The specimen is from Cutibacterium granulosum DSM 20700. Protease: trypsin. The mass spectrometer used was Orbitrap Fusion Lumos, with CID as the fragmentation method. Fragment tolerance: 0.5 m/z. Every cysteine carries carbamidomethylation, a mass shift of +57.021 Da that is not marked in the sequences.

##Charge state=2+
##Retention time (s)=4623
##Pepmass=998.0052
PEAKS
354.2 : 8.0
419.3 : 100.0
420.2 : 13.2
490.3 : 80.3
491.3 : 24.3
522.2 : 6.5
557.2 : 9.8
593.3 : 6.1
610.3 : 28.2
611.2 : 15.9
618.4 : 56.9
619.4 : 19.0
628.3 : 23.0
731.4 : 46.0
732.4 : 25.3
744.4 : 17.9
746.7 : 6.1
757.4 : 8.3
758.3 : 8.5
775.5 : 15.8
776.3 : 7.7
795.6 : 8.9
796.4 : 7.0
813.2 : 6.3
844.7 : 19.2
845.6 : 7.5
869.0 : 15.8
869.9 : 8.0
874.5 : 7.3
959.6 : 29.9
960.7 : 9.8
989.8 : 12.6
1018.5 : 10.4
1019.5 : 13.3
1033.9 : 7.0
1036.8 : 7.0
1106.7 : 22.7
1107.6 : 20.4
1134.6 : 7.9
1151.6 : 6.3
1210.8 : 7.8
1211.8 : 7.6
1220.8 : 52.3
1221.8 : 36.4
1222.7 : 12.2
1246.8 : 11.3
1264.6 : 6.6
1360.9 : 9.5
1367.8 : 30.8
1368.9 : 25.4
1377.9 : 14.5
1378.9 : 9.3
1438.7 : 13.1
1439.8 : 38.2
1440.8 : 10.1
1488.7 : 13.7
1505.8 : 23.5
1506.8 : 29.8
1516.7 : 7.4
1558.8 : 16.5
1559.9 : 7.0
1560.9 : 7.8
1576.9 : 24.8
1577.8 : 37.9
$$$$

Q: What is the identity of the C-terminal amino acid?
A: R (arginine).

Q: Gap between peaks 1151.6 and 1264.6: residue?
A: Spacing 113.0 -> leucine or isoleucine (L/I), residue mass 113.1.

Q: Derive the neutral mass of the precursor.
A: From (m/z − 1.00728) × 2 we get 1993.996 Da.

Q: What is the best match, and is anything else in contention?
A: EELGQAFNFDLLQAPFR
ID confidence: confident, 99%
Other possibilities: none in contention

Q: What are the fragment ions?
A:
b3-H2O	354.2
y3	419.3
y3 iso1	420.2
y4	490.3
y4 iso1	491.3
b5	557.2
b6-H2O	610.3
y5	618.4
y5 iso1	619.4
b6	628.3
y6	731.4
y6 iso1	732.4
b7-H2O	757.4
b7-NH3	758.3
b7	775.5
b7 iso1	776.3
y7	844.7
y7 iso1	845.6
y15²⁺	869.0
y8	959.6
y8 iso1	960.7
b9-H2O	1018.5
b9-NH3	1019.5
y9	1106.7
b10-NH3	1134.6
b10	1151.6
y10	1220.8
y10 iso1	1221.8
b11	1264.6
y11	1367.8
y11 iso1	1368.9
b12	1377.9
b12 iso1	1378.9
y12	1438.7
b13-NH3	1488.7
b13	1505.8
b14-H2O	1558.8
b14	1576.9

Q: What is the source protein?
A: Alpha-amylase (L860_07270, A0A9X5LT95), residues 277 to 293; it is shared, with other genes numbering 1.

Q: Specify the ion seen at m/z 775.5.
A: It is b7 at m/z 775.5: the first 7 residues (EELGQAF), charge 1+.